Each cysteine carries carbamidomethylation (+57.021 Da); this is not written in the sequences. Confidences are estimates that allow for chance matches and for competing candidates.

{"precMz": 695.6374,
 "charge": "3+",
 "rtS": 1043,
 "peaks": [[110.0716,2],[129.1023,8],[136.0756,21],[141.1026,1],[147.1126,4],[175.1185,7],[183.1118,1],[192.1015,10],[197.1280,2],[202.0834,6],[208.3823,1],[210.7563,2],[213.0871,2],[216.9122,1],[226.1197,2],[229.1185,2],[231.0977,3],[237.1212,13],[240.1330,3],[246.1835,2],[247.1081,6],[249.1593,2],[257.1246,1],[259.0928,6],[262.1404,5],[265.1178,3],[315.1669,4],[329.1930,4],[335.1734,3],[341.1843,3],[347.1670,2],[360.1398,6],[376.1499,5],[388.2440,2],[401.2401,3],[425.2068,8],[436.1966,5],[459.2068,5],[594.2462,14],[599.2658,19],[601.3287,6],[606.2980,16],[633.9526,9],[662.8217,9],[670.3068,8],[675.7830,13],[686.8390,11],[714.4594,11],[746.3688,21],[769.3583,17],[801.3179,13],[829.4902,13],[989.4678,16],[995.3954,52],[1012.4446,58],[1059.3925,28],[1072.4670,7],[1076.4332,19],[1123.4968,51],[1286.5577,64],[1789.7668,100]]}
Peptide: YTEEVIYKEENM(ox)DYDK [almost certain, 99%]
PTMs: oxidation on M12 | Molecular formula: C91H133N19O35S | Theoretical neutral mass: 2083.8932 Da | Precursor error: -1.4 ppm | Backbone bonds with an ion: 8 of 15 | Neutral mass: 2083.890 Da
Matched peaks:
| m/z | ion |
|---|---|
| 129.10 | y1-H2O |
| 136.08 | Imm-Y |
| 147.11 | y1 |
| 237.12 | a2 |
| 247.11 | b2-H2O |
| 262.14 | y2 |
| 265.12 | b2 |
| 376.15 | b3-H2O |
| 425.21 | y3 |
| 594.25 | y9²⁺ |
| 675.78 | y10²⁺ |
| 801.32 | y6 |
| 995.40 | y8-CH4SO |
| 1059.39 | y8 |
| 1123.50 | y9-CH4SO |
| 1286.56 | y10-CH4SO |

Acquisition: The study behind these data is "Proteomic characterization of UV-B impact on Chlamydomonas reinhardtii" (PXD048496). Taxonomy: Chlamydomonas reinhardtii. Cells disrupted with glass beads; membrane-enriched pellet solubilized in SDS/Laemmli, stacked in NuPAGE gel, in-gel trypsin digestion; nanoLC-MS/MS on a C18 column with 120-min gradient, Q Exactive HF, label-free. Sample details: material: cells, membrane-enriched pellet; treatment: control (UV-B blocked); time: 16 h; medium: High Salt Medium. Digestion was done with trypsin. Spectrometer: Q Exactive HF.